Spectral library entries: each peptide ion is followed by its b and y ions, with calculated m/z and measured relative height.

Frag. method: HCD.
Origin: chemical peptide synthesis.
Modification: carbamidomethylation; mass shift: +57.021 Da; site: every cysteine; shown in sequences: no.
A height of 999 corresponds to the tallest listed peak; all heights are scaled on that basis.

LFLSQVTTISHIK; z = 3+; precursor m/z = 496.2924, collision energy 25
147.113 / 49 y1
242.648 / 4 y4^2+
260.197 / 46 y2
261.160 / 516 b2
299.190 / 14 y5^2+
349.713 / 41 y6^2+
374.244 / 55 b3
397.256 / 43 y3
400.237 / 65 y7^2+
449.771 / 23 y8^2+
461.276 / 18 b4
484.288 / 262 y4
513.801 / 110 y9^2+
557.317 / 448 y10^2+
589.334 / 95 b5
597.372 / 171 y5
613.859 / 999 y11^2+
687.393 / 389 y12^2+
688.403 / 81 b6
698.420 / 373 y6
799.467 / 571 y7
890.498 / 8 b8
898.536 / 216 y8
1026.594 / 41 y9
1113.626 / 70 y10
1227.673 / 4 b11

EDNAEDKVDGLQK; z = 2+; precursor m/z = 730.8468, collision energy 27
147.113 / 265 y1
245.077 / 72 b2
275.171 / 263 y2
359.120 / 191 b3
388.255 / 29 y3
430.157 / 212 b4
445.277 / 583 y4
551.791 / 148 y10^2+
559.199 / 92 b5
560.304 / 280 y5
593.765 / 60 b11^2+
608.812 / 999 y11^2+
657.794 / 36 b12^2+
659.372 / 307 y6
666.326 / 268 y12^2+
674.226 / 112 b6
787.467 / 317 y7
802.321 / 31 b7
901.390 / 108 b8
902.494 / 395 y8
1016.417 / 342 b9
1031.537 / 376 y9
1073.438 / 25 b10
1102.574 / 180 y10
1186.522 / 159 b11
1314.581 / 95 b12

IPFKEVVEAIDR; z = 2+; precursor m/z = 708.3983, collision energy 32
175.119 / 223 y1
211.144 / 205 b2
290.146 / 31 y2
358.213 / 61 b3
403.230 / 23 y3
474.267 / 150 y4
486.307 / 65 b4
529.796 / 275 y9^2+
603.310 / 285 y5
603.330 / 285 y10^2+
615.350 / 47 b5
651.856 / 999 y11^2+
702.378 / 316 y6
714.419 / 49 b6
801.446 / 393 y7
813.487 / 25 b7
930.489 / 643 y8
942.529 / 18 b8
1013.567 / 22 b9
1058.584 / 321 y9
1126.651 / 9 b10
1205.652 / 341 y10
1241.678 / 18 b11
1302.705 / 73 y11

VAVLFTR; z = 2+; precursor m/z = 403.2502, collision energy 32
171.113 / 763 b2
175.119 / 273 y1
268.663 / 17 y4^2+
270.181 / 106 b3
276.167 / 104 y2
383.265 / 3 b4
423.235 / 653 y3
536.319 / 977 y4
635.388 / 999 y5
706.425 / 626 y6

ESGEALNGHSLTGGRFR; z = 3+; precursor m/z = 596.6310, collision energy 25
217.082 / 70 b2
403.146 / 45 b4
447.251 / 53 y8^2+
474.183 / 57 b5
544.291 / 291 y10^2+
601.313 / 983 y11^2+
657.855 / 785 y12^2+
693.373 / 999 y13^2+
693.379 / 999 y6
757.895 / 169 y14^2+
786.406 / 938 y15^2+
829.922 / 160 y16^2+

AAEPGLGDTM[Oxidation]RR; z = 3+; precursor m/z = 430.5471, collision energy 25
143.081 / 194 b2
175.119 / 15 y1
272.124 / 45 b3
290.155 / 27 y4^2+
331.220 / 1 y2
347.669 / 7 y5^2+
369.177 / 2 b4
376.179 / 108 y6^2+
432.721 / 14 y7^2+
461.232 / 163 y8^2+
478.255 / 122 y3
509.759 / 999 y9^2+
539.282 / 1 b6
574.280 / 217 y10^2+
579.303 / 15 y4
596.304 / 2 b7
609.798 / 89 y11^2+

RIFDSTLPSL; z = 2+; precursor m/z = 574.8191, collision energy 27
132.102 / 20 y1
219.134 / 52 y2
316.187 / 713 y3
360.687 / 4 b6^2+
417.229 / 2 b7^2+
429.271 / 16 y4
465.756 / 5 b8^2+
509.272 / 4 b9^2+
532.288 / 40 b4
619.320 / 8 b5
720.367 / 129 b6
833.452 / 999 b7
1017.536 / 40 b9